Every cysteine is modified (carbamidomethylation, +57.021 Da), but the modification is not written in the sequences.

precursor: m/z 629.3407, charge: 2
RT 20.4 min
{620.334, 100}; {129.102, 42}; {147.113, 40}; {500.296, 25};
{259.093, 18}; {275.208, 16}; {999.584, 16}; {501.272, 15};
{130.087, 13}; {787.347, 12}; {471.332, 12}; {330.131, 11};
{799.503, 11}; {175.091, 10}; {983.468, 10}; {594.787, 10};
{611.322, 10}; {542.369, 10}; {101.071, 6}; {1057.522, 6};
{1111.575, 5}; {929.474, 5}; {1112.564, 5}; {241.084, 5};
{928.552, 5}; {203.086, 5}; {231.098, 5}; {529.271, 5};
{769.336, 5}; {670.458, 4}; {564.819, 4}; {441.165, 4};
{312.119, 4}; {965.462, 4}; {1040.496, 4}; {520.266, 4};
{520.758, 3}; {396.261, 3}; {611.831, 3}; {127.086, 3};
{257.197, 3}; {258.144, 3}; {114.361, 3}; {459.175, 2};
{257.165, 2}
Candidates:
  EEAEEKAPVKK (prob. 99%)
Modifications: none
Elemental formula: C54H92N14O20
Theoretical neutral mass: 1256.6612 Da
Mass error: +4.5 ppm
Share of listed intensity explained: 80%
Taxon: Homo sapiens
Stretches of unproven order: P8-V9
Interpreted peaks: y1-H2O 129.10, y1-NH3 130.09, y1 147.11, a2 231.10, b2-H2O 241.08, y2-H2O 257.20, int. EK 258.14, b2 259.09, y2 275.21, b3-H2O 312.12, b3 330.13, int. KAPV 396.26, b4-H2O 441.17, b4 459.18, y4 471.33, y9(2+) 500.30, y5 542.37, y10(2+) 564.82, precursor-H2O(2+) 620.33, y6 670.46, b7-H2O 769.34, b7 787.35, y7 799.50, y8 928.55, b9-H2O 965.46, b9 983.47, y9 999.58, b10 1111.58

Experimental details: The sample was sourced from Homo sapiens. Conditions of this sample: material: glioblastoma cell line cells. The data were collected using HCD fragmentation.